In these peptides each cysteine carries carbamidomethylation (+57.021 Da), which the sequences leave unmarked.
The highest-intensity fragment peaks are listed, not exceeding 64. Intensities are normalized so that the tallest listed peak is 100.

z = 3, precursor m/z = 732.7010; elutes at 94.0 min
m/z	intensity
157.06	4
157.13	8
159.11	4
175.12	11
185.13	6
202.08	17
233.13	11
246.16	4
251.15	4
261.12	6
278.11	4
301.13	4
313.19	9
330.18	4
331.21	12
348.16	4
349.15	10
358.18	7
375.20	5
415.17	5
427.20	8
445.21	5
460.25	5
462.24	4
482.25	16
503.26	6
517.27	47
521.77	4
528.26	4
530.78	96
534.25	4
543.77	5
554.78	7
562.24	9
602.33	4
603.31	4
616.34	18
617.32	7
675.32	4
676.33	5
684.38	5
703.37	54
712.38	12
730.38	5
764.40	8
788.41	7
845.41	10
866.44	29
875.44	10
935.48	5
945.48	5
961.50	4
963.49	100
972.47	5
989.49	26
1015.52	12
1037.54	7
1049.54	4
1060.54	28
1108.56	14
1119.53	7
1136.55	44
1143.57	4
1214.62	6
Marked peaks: 175.12: y1, 331.21: y3, 460.25: y4, 517.27: y5, 616.34: y6, 703.37: y7, 866.44: y8, 963.49: y9, 482.25: y9^2+, 1060.54: y10, 530.78: y10^2+, 202.08: b2, 349.15: b3, 462.24: b4, 712.38: b6, 875.44: b7, 989.49: b8, 1136.55: b9, 945.48: y9-18, 521.77: y10-18^2+, 445.21: b4-17, 972.47: b8-17, 1119.53: b9-17, 684.38: a6, 961.50: a8, 1108.56: a9, 233.13: int(PY-28), 251.15: int(LH), 261.12: int(PY), 278.11: int(YN), 301.13: int(HY), 348.16: int(PYS), 358.18: int(PPY), 375.20: int(NFL), 415.17: int(HYN), 528.26: int(LHYN), 562.24: int(HYNF)
Candidate: SNFLLHYNFPPYSVGEVGR - high, 99%
PTMs: none
Molecular formula: C103H146N26O28
Mass error: +0.5 ppm
Share of listed intensity explained: 80%
Source protein: Polyribonucleotide nucleotidyltransferase (pnp, A1B5P9)
Protein positions: 377-395
Observed mass: 2195.081 Da

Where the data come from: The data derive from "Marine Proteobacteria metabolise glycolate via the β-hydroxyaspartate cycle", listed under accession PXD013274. Taxon: Paracoccus denitrificans PD1222. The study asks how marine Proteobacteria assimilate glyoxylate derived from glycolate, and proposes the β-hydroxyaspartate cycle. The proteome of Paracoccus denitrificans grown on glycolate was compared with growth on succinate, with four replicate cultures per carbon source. Experimental condition: strain: PD1222; material: cells; time: mid-exponential phase; extract: SDS lysate, tryptic peptides (SP3). Cleavage enzyme: trypsin. Data acquired on Q Exactive.